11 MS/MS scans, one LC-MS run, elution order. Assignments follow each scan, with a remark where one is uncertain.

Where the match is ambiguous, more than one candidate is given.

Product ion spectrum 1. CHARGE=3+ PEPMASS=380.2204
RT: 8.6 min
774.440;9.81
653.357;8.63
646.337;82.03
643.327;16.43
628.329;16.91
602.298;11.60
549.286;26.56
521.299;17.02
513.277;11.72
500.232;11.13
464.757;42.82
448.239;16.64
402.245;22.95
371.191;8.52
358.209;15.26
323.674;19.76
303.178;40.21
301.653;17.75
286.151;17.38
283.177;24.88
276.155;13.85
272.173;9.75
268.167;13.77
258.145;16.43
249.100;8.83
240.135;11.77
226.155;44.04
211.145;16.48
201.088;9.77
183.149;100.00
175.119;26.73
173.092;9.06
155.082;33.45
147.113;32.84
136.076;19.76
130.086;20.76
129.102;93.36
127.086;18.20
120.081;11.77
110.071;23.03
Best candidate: PIGPKPTTAEK
Confidence in the match: very strong, 99%
Modified residues: none
Source protein: Monocarboxylate transporter 1 (SLC16A1, Q3MHW6)
Neutral mass: 1137.639 Da
Order taken from the database: T8-A9
Matched peaks:
m/z 183.15: a2
m/z 129.10: y1-H2O
m/z 646.34: y6
m/z 226.16: int PK
m/z 464.76: y9++
m/z 155.08: int GP
m/z 147.11: y1
m/z 549.29: y5
m/z 283.18: int GPK
m/z 130.09: y1-NH3
m/z 323.67: y6++
m/z 127.09: int GP-CO
m/z 521.30: y10++
m/z 628.33: y6-H2O
m/z 448.24: y4
m/z 211.15: b2
m/z 258.15: y2-H2O
m/z 276.16: y2
m/z 268.17: b3
m/z 500.23: int PTTAE
m/z 774.44: y7
m/z 201.09: int AE
m/z 173.09: int TA
m/z 371.19: int PTTA

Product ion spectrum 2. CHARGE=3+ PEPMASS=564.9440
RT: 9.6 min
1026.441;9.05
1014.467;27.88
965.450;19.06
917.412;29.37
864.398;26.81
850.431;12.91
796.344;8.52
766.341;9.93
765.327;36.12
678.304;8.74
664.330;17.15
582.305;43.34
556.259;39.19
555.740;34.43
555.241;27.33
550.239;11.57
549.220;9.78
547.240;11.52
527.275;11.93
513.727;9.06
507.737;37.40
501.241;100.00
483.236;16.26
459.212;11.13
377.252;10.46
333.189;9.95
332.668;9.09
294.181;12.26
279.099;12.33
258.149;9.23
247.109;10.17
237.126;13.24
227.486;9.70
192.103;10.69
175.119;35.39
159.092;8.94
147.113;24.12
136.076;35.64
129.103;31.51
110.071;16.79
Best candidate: KC[+57.0215]PPVPPPQQC[+57.0215]QEK
Confidence in the match: strong, 90%
Modified residues: carbamidomethylation on C2 and carbamidomethylation on C11
Neutral mass: 1691.810 Da
Order taken from the database: K1-P4, P8-E13
Matched peaks:
m/z 582.31: b5
m/z 556.26: y9++
m/z 507.74: y8++
m/z 129.10: y1-H2O
m/z 917.41: y7
m/z 1014.47: y8
m/z 147.11: y1
m/z 483.24: b4
m/z 294.18: int PPV
m/z 459.21: y7++

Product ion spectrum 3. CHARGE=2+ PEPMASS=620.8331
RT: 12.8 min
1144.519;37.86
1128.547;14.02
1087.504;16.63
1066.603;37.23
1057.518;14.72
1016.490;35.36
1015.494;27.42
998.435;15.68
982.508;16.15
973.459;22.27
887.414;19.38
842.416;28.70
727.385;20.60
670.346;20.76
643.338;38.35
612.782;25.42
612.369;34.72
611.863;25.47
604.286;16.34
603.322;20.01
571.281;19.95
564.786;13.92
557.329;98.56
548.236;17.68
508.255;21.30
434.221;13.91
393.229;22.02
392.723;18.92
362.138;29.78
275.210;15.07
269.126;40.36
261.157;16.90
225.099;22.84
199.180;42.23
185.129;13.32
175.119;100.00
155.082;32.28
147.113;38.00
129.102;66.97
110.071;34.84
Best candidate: not identified
Neutral mass: 1239.652 Da

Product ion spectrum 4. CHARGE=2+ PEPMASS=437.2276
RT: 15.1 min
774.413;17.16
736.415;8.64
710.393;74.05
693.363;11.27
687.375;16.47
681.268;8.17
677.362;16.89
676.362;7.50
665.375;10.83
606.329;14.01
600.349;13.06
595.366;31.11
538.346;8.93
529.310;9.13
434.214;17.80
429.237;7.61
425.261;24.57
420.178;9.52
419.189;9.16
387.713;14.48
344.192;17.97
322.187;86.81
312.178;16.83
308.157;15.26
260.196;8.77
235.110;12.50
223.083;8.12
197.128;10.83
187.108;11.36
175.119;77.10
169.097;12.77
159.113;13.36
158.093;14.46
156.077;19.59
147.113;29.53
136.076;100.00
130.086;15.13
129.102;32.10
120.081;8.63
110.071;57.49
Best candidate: C[+39.9949]KQDVLK
Confidence in the match: very weak, 30%
Neutral mass: 872.441 Da
Matched peaks:
m/z 129.10: y1-H2O
m/z 147.11: y1
m/z 130.09: y1-NH3
m/z 260.20: y2

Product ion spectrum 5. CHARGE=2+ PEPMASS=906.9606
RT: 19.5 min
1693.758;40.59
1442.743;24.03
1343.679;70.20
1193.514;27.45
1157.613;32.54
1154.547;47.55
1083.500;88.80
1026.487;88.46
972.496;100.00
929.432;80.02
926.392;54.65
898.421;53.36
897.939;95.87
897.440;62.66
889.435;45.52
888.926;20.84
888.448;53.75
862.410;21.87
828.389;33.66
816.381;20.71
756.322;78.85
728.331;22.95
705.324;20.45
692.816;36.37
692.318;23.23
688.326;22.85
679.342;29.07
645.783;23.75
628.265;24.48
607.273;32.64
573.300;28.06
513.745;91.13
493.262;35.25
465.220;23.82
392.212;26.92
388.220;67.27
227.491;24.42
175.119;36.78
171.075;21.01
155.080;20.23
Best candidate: GPGSAVGEGKPVLTEEER via the M+1 peak
Confidence in the match: strong, 90%
Modified residues: none
Source protein: UBX domain-containing protein 1 (UBXN1, Q32KW2)
Neutral mass: 1811.907 Da (M+1 peak)
Order taken from the database: G1-P2, G3-A5, G7-E8, G9-K10, P11-E17
Matched peaks:
m/z 972.50: y8
m/z 897.94: prec-NH3++
m/z 1343.68: y12
m/z 175.12: y1
m/z 1157.61: y10
m/z 1442.74: y13
m/z 155.08: b2

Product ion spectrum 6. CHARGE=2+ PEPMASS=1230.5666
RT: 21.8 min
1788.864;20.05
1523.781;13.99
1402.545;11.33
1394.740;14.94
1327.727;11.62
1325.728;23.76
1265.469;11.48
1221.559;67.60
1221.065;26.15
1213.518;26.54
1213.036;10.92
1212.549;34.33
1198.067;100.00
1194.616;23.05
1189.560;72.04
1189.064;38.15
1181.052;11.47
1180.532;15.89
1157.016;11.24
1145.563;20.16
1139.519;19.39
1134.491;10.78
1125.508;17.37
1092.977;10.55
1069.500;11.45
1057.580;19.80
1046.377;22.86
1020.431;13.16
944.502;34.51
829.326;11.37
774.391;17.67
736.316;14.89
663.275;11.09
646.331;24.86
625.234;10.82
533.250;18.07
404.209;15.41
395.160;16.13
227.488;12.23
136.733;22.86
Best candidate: EQHM[+15.9949]EHQEAEHLGLQLEQEK via the M+1 peak
Confidence in the match: very strong, 99%
Modified residues: oxidation on M4
Source protein: IVL protein (IVL, A6QNU2)
Neutral mass: 2459.119 Da (M+1 peak)
Order taken from the database: E1-H3, M4-E5, H6-Q7, A9-E10, G13-L14, Q18-E19
Matched peaks:
m/z 1221.56: prec-NH3++
m/z 944.50: y8
m/z 1221.07: prec-H2O++
m/z 646.33: y5
m/z 1194.62: y10
m/z 1788.86: y15
m/z 1057.58: y9
m/z 533.25: y4
m/z 774.39: y6
m/z 395.16: b3
m/z 404.21: y3
m/z 1394.74: y12
m/z 1523.78: y13
m/z 1265.47: b10
m/z 1402.55: b11
m/z 1157.02: b19++
m/z 1092.98: y18-NH3++

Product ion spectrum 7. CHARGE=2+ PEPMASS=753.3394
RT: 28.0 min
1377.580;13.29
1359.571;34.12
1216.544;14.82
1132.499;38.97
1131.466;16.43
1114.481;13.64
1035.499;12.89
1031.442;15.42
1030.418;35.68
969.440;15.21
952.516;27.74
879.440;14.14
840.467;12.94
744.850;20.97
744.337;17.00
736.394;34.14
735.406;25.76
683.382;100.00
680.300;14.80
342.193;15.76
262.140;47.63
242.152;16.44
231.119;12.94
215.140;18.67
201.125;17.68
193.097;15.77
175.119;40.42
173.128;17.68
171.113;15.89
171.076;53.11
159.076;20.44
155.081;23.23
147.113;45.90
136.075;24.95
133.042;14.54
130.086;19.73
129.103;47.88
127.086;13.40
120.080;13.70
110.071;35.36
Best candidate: TGSQYDIQDTIDK with a sodium ion in place of a proton (+21.982 Da); the site is not settled
Confidence in the match: strong, 90%
Source protein: Desmoplakin (DSP, E1BKT9)
Neutral mass: 1504.664 Da
Matched peaks:
m/z 129.10: y1-H2O
m/z 262.14: y2
m/z 147.11: y1
m/z 1132.50: y9
m/z 1030.42: b9
m/z 1359.57: b12
m/z 136.08: immonium Y
m/z 159.08: b2
m/z 130.09: y1-NH3
m/z 744.34: prec-H2O++
m/z 1131.47: b10
m/z 969.44: y8
m/z 1114.48: y9-H2O

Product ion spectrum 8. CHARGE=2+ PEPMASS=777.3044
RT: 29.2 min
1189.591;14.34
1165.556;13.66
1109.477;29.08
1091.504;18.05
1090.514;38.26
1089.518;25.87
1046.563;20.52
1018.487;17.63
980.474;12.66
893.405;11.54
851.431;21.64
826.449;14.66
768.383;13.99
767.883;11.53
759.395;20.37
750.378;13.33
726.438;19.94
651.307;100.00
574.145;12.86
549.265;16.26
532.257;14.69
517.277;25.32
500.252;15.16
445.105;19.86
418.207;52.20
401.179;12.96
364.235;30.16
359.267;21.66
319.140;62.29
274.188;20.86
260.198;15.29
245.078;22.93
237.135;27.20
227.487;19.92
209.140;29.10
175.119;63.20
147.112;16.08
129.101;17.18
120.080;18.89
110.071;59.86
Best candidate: C[+39.9949]GEDEETVPSEYR
Confidence in the match: moderate, 70%
Neutral mass: 1552.594 Da
Matched peaks:
m/z 651.31: y5
m/z 175.12: y1
m/z 851.43: y7
m/z 445.11: b4
m/z 1091.50: y9-H2O
m/z 750.38: y6
m/z 574.15: b5
m/z 980.47: y8

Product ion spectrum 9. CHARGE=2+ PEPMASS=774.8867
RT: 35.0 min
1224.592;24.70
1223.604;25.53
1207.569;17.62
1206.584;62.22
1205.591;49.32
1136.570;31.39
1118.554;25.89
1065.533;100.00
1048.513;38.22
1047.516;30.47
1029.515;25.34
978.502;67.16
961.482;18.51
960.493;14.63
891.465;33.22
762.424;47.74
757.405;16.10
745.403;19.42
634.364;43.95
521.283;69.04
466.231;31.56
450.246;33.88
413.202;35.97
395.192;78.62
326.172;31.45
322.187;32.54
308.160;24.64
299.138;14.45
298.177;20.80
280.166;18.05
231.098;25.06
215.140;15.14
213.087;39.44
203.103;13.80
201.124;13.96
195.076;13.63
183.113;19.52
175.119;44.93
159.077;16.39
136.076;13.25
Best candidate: ET[-18.0106]ISASSEQLAQFR
Confidence in the match: weak, 50%
Could also be: E[-18.0106]TISASSEQLAQFR (very weak, 25%); ETIS[-18.0106]ASSEQLAQFR (very weak, 15%)
Positional isomers that this scan does not fully resolve.
Neutral mass: 1547.759 Da
Matched peaks (best match):
m/z 1065.53: y9
m/z 395.19: b4-H2O
m/z 521.28: y4
m/z 978.50: y8
m/z 1206.58: y11-NH3
m/z 1205.59: y11-H2O
m/z 762.42: y6
m/z 175.12: y1
m/z 634.36: y5
m/z 213.09: b2
m/z 1048.51: y9-NH3
m/z 413.20: b4
m/z 450.25: y3
m/z 891.47: y7
m/z 322.19: y2
m/z 466.23: b5-H2O
m/z 326.17: b3
m/z 1136.57: y10
m/z 1047.52: y9-H2O
m/z 1118.55: y10-H2O
m/z 1223.60: y11
m/z 308.16: b3-H2O
m/z 298.18: a3
m/z 183.11: int IS-H2O
m/z 745.40: y6-NH3
m/z 961.48: y8-NH3
m/z 159.08: int SA
m/z 960.49: y8-H2O
m/z 201.12: int IS
m/z 195.08: b2-H2O

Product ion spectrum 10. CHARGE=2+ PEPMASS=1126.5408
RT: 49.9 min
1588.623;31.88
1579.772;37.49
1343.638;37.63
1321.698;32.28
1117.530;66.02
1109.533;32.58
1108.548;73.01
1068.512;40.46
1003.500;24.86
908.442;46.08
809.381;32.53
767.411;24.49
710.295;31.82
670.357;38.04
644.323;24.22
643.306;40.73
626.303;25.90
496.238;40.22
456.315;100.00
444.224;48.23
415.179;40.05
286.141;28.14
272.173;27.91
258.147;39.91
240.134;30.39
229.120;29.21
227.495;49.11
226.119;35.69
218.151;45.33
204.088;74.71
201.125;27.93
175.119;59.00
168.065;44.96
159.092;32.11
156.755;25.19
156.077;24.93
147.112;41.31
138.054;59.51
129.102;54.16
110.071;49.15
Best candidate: DGIEKEHVEEISELFYDAK via the M+1 peak
Confidence in the match: very strong, 99%
Modified residues: none
Source protein: RuvB-like helicase (RUVBL1, A0AAA9S0V6)
Neutral mass: 2251.067 Da (M+1 peak)
Order taken from the database: G2-I3, K5-E6, E9-L14, Y16-D17
Matched peaks:
m/z 1117.53: prec-NH3++
m/z 129.10: y1-H2O
m/z 110.07: immonium H
m/z 908.44: b8
m/z 218.15: y2
m/z 147.11: y1
m/z 643.31: y5
m/z 1068.51: y18++
m/z 496.24: y4
m/z 415.18: b4
m/z 258.15: a3
m/z 1343.64: y11
m/z 1579.77: y13
m/z 809.38: b7
m/z 286.14: b3
m/z 201.13: y2-NH3

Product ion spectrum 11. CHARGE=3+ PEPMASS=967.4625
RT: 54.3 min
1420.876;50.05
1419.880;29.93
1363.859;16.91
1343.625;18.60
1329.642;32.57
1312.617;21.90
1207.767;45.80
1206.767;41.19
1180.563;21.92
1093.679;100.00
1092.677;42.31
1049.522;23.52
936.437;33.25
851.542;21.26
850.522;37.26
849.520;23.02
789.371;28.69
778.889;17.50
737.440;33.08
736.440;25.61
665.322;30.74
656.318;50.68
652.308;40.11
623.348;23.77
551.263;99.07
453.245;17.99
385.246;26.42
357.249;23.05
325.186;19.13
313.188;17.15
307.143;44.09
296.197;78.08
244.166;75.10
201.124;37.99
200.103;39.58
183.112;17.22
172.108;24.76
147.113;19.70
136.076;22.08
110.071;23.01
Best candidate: QAGIDRPFTLDDVQYMIFHTPFC[+57.0215]K via the M+1 peak
Confidence in the match: moderate, 80%
Could also be: QAGIDRPFTLDDVQ[+0.9840]YMIFHTPFC[+57.0215]K (very weak, 10%)
The extra dalton could be deamidation or an isotope peak.
Source protein: Hydroxymethylglutaryl-CoA synthase, mitochondrial (HMGCS2, Q2KIE6)
Neutral mass: 2899.366 Da (M+1 peak)
Matched peaks (best match):
m/z 551.26: y4
m/z 656.32: b12-H2O++
m/z 307.14: y2
m/z 652.31: y5
m/z 200.10: b2
m/z 936.44: y7
m/z 1329.64: b12
m/z 665.32: b12++
m/z 789.37: y6
m/z 172.11: a2
m/z 1049.52: y8
m/z 110.07: immonium H
m/z 136.08: immonium Y
m/z 1180.56: y9
m/z 1312.62: b12-NH3
m/z 147.11: y1
m/z 1343.63: y10
m/z 778.89: b14++

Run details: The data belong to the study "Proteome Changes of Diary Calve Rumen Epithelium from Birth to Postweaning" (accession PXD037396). Sample organism: Bos taurus. Recorded for this sample: strain: Holstein; material: rumen epithelium. Proteins were subjected to digestion with trypsin. The peptide ions were fragmented by HCD; the mass spectrometer was Q Exactive HF.